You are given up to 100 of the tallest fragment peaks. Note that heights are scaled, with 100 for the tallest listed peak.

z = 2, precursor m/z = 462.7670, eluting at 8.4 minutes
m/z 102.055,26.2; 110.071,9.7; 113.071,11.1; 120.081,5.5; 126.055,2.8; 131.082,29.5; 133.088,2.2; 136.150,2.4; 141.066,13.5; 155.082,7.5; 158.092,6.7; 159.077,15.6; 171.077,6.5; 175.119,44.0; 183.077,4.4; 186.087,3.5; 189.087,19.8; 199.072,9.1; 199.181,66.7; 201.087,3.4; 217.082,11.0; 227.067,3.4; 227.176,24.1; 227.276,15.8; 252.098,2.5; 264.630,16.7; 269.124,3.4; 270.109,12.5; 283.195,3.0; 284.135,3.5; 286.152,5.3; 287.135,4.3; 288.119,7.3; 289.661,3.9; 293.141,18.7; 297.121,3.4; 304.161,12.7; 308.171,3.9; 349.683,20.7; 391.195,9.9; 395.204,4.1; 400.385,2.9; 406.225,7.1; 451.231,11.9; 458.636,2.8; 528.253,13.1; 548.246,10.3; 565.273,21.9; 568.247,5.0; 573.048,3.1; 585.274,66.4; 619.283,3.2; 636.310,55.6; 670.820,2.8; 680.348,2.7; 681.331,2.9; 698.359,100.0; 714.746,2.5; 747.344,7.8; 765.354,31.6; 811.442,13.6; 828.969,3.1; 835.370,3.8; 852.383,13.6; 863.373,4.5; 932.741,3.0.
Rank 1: IIIGHSER
Chance of being right: 0.99
Formula: C40H69N13O12; Intensity explained: 60%; Observed mass: 923.519 Da
Fragment matches: {"immonium E": 102.055, "immonium H": 110.071, "y1-NH3": 158.092, "y1": 175.119, "SE-CO internal": 189.087, "SE-H2O internal": 199.072, "a2": 199.181, "SE internal": 217.082, "b2": 227.176, "y4 2+": 264.630, "y5-H2O 2+": 284.135, "y2-H2O": 286.152, "y2-NH3": 287.135, "y5 2+": 293.141, "y2": 304.161, "IGH internal": 308.171, "y6 2+": 349.683, "y3": 391.195, "IGHS internal": 395.204, "y7 2+": 406.225, "y4": 528.253, "y5-NH3": 568.247, "y5": 585.274, "y6-H2O": 680.348, "y6-NH3": 681.331, "y6": 698.359, "y7": 811.442}

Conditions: The digest was prepared with trypsin. Fragmentation by HCD.